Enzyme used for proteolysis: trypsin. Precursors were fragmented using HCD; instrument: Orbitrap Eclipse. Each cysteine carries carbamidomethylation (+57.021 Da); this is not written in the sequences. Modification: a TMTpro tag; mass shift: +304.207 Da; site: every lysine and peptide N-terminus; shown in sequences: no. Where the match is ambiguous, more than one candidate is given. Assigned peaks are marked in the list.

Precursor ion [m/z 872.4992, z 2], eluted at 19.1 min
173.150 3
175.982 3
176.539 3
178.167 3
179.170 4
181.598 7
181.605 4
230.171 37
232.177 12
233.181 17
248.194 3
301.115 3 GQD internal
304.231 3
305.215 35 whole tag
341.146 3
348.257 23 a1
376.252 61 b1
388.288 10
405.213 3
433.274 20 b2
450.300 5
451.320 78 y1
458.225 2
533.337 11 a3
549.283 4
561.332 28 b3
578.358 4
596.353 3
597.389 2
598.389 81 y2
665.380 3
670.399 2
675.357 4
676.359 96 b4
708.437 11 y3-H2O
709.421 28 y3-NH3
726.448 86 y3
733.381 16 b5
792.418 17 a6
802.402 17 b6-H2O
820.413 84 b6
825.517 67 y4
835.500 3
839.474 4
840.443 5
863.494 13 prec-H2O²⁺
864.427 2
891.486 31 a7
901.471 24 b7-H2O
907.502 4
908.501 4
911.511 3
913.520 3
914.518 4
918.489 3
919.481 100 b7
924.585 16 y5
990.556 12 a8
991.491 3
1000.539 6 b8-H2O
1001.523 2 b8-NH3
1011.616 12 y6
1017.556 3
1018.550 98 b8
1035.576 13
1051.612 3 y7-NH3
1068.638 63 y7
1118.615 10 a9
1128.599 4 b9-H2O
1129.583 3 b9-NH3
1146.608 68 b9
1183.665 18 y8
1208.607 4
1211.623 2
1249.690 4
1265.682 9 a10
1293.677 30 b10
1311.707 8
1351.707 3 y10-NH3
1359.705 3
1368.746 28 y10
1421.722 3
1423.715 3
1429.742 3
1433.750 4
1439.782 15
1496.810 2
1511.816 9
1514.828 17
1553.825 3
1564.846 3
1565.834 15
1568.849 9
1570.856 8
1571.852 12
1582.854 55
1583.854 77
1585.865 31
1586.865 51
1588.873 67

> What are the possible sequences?
AGQDGSVVQFK (prob. 0.99)

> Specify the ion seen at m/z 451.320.
At m/z 451.320 the ion is y1, which denotes the last residue (K), charge 1+.

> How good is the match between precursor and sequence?
By calculation the m/z is 872.4979, which means an error of +1.5 ppm.

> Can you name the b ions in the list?
b1, b2, b3, b4, b5, b6, b7, b8, b9 and b10.

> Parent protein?
Small ubiquitin-related modifier 3 (Sumo3, Q9Z172), residues 22 to 32 (not unique: other genes encoding it, 2).